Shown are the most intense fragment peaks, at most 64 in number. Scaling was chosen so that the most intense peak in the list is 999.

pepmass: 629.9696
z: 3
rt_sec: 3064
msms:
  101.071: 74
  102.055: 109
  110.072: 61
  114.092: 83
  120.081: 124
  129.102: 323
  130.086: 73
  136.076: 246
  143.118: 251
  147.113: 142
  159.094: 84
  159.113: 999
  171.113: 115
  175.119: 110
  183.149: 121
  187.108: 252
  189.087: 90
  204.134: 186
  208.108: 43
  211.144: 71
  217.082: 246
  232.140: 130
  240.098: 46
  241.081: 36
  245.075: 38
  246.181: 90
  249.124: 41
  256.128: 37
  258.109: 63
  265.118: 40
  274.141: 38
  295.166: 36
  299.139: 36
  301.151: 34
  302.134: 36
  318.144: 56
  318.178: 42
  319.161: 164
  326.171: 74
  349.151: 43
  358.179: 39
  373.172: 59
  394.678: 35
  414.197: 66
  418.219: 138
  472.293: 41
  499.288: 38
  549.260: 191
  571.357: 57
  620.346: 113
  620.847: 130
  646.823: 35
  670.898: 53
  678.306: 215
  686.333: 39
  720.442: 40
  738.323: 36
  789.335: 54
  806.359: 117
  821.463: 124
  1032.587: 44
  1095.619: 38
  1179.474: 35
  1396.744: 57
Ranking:
1. IKQEPLDEEQEMWGR (confidence 99%)
PTMs: none
Elemental formula: C81H126N22O28S
Precursor mass error: +2.0 ppm
Precursor neutral mass: 1886.887 Da
Order taken from the database: I1-E4, P5-L6, D7-E9
Identified fragments: y1 (175.119), y2 (232.140), y3 (418.219), y4 (549.260), y5 (678.306), y6 (806.359), y9 (1179.474), b4 (499.288), y6-NH3 (789.335), y6-H2O^2 (394.678), immonium Q (101.071), immonium E (102.055), immonium W (159.094)

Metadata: Sample species: Drosophila melanogaster. The sample was digested using trypsin. Recorded with HCD fragmentation (instrument: Q Exactive).